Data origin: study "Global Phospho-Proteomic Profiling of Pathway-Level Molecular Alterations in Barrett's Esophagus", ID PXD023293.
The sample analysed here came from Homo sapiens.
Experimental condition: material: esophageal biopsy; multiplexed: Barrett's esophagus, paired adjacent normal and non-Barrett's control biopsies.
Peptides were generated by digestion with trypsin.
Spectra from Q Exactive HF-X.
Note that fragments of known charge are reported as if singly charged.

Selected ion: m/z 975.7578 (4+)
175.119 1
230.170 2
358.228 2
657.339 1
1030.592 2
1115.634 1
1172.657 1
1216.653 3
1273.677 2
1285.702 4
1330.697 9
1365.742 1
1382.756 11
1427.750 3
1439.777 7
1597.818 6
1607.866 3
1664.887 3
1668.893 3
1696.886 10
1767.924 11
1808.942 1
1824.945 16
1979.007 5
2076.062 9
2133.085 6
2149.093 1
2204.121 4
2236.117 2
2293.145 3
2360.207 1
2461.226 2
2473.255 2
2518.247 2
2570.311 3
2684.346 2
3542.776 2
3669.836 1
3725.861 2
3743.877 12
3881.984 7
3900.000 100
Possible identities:
#1 (tmt)-GAP(ox)GEK(tmt)GEGGP(ox)P(ox)GVAGPP(ox)GGSGPAGPP(ox)GP(ox)QGVK(tmt)GER 0.70
Labelled peaks: 175.12 = y1, 1115.63 = y8, 1172.66 = y9, 1285.70 = y10, 1382.76 = y11, 1439.78 = y12, 1607.87 = y14, 1664.89 = y15, 1808.94 = y17, 1979.01 = y19, 2076.06 = y20, 2133.09 = y21, 2204.12 = y22, 2360.21 = y24, 2473.26 = y25, 3542.78 = y34, 358.23 = b2, 657.34 = b5, 1427.75 = b11, 1597.82 = b13, 1696.89 = b14, 1767.92 = b15, 1824.95 = b16, 2149.09 = b20, 2236.12 = b21, 2293.15 = b22, 2461.23 = b24, 2518.25 = b25, 3725.86 = b35, 1668.89 = a14, 3900.00 = precursor, 230.17 = cleaved tag